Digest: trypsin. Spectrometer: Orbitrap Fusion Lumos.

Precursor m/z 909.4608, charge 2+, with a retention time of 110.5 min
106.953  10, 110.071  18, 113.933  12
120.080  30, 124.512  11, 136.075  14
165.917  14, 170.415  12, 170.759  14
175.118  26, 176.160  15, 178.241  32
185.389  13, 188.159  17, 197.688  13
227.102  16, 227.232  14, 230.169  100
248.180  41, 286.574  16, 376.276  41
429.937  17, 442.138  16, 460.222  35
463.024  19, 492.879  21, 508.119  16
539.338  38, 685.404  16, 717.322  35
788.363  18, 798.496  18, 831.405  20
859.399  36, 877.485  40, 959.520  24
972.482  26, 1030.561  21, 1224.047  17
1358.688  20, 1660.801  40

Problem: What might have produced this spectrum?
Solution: [+229.1629]-DDQEAALC[+57.0215]FYK[+229.1629], 0.99

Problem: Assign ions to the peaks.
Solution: 376.276 -> y1; 539.338 -> y2; 959.520 -> y5; 1030.561 -> y6; 1358.688 -> y9; 460.222 -> b2; 717.322 -> b4; 788.363 -> b5; 859.399 -> b6; 972.482 -> b7; 831.405 -> a6; 120.080 -> imm. F; 136.075 -> imm. Y; 230.169 -> tag ion

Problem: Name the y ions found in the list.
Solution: y1, y2, y5, y6 and y9.

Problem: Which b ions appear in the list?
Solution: b2, b4, b5, b6 and b7.